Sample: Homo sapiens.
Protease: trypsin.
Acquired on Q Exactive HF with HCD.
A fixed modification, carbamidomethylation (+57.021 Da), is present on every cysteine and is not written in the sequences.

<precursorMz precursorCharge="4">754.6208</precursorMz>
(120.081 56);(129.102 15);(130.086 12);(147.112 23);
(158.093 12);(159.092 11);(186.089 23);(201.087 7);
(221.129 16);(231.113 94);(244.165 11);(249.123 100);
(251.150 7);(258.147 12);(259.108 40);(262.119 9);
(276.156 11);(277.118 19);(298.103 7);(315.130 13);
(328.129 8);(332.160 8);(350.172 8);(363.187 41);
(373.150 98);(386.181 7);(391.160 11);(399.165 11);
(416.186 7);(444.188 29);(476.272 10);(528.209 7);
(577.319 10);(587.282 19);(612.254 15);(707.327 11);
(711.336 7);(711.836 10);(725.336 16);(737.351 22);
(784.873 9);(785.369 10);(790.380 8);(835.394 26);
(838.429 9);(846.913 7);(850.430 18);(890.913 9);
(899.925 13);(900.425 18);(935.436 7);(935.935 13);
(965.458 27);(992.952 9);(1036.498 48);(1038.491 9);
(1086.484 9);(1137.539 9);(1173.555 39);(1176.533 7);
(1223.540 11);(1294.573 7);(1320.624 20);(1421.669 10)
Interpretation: HLCGGSIIGNQWILTAAHCFYGVESPK, 90%
Mods: only the fixed ones; Precursor mass error: +0.3 ppm; Explained intensity: 24%; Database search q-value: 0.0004; Taxon: Homo sapiens; Neutral mass: 3014.454 Da
Fragment assignments:
(120.081 56) (Imm-F);(129.102 15) (y1-H2O);(130.086 12) (y1-NH3);(147.112 23) (y1);
(158.093 12) (?);(159.092 11) (Imm-W);(186.089 23) (?);(201.087 7) (?);
(221.129 16) (?);(231.113 94) (?);(244.165 11) (y2);(249.123 100) (?);
(251.150 7) (b2);(258.147 12) (?);(259.108 40) (?);(262.119 9) (?);
(276.156 11) (?);(277.118 19) (?);(298.103 7) (?);(315.130 13) (?);
(328.129 8) (?);(332.160 8) (?);(350.172 8) (?);(363.187 41) (?);
(373.150 98) (?);(386.181 7) (?);(391.160 11) (?);(399.165 11) (?);
(416.186 7) (?);(444.188 29) (?);(476.272 10) (?);(528.209 7) (?);
(577.319 10) (?);(587.282 19) (?);(612.254 15) (b6);(707.327 11) (b7-H2O);
(711.336 7) (?);(711.836 10) (?);(725.336 16) (b7);(737.351 22) (?);
(784.873 9) (?);(785.369 10) (?);(790.380 8) (y14^2);(835.394 26) (?);
(838.429 9) (b8);(846.913 7) (y15^2);(850.430 18) (?);(890.913 9) (?);
(899.925 13) (?);(900.425 18) (?);(935.436 7) (?);(935.935 13) (?);
(965.458 27) (?);(992.952 9) (?);(1036.498 48) (b19-H2O^2);(1038.491 9) (?);
(1086.484 9) (y9);(1137.539 9) (b11);(1173.555 39) (?);(1176.533 7) (?);
(1223.540 11) (y10);(1294.573 7) (y11);(1320.624 20) (?);(1421.669 10) (?)
Further peaks fit a co-eluting peptide: EFNAETFTFHADICTLSEK, charge 3, m/z 754.01; its peaks: 276.156 -> y2, 277.118 -> b2, 363.187 -> y3, 391.160 -> b3, 476.272 -> y4, 577.319 -> y5, 737.351 -> y6, 850.430 -> y7, 965.458 -> y8, 1173.555 -> y10, 1320.624 -> y11, 1421.669 -> y12